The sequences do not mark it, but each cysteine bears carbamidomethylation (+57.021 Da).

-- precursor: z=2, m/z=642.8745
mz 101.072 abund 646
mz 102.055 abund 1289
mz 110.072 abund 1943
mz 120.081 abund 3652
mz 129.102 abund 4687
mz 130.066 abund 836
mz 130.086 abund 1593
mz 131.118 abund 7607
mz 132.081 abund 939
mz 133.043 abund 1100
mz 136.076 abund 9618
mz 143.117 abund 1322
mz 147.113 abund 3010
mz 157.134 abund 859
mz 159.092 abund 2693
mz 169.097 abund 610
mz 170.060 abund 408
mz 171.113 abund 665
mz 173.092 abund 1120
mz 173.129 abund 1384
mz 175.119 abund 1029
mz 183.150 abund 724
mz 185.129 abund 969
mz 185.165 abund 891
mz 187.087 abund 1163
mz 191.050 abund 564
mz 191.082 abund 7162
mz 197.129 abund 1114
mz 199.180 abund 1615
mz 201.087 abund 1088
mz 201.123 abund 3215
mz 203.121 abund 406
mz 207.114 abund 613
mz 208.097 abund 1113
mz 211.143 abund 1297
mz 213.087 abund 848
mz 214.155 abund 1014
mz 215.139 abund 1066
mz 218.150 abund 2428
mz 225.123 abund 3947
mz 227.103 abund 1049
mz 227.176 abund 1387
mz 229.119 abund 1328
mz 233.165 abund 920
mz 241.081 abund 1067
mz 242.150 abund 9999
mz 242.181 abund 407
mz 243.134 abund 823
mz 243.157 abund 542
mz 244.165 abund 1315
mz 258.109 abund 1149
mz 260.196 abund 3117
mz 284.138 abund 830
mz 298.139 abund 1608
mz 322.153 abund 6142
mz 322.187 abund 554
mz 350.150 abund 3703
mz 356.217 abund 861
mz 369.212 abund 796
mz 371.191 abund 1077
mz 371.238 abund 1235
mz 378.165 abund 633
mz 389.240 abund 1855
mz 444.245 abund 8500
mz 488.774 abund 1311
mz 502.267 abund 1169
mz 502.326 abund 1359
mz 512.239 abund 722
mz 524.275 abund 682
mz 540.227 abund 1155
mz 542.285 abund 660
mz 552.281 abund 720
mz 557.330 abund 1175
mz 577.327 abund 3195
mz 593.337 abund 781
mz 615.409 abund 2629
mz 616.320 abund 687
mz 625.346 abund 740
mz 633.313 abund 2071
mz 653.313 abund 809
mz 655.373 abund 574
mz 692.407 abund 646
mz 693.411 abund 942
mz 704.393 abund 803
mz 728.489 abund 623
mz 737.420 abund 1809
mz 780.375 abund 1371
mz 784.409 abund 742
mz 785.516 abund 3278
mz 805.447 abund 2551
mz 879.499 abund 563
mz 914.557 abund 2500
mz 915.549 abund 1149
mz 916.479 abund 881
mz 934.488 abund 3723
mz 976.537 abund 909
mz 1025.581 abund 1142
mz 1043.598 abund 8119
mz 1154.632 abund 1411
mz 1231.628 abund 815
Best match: LQEEGILLELK (99%)
Formula: C58H101N13O19
Precursor error: +0.6 ppm
Intensity explained: 32%
Protein match: Glutamate receptor ionotropic, kainate 2 (PSYICH_LOCUS4845, A0A9P0G6A4)
Location: 761-771
Neutral mass: 1283.734 Da
Interpreted peaks:
- y1, 147.113
- y2, 260.196
- y3, 389.240
- y4, 502.326
- y5, 615.409
- y6, 728.489
- y7, 785.516
- y8, 914.557
- y9, 1043.598
- b2, 242.150
- b3, 371.191
- y1-H2O, 129.102
- y1-NH3, 130.086
- y9-H2O, 1025.581
- y10-NH3, 1154.632
- y10-H2O²⁺, 577.327
- b2-NH3, 225.123
- b5-NH3, 540.227
- b6-NH3, 653.313
- a2, 214.155
- int LLE, 356.217
- imm. Q, 101.072
- imm. E, 102.055
Likely co-fragmented peptide: YWETFLPEAK/2 at m/z 642.32, with y2 218.150, b2 350.150, y4 444.245, y5 557.330, y6 704.393, y7 805.447, y8 934.488

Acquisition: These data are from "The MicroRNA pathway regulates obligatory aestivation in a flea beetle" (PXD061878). Taxon: Psylliodes chrysocephalus. Sample details: material: whole body, adult females (pool of 4). Digest: trypsin. Tandem mass spectra were obtained on Q Exactive by means of HCD fragmentation.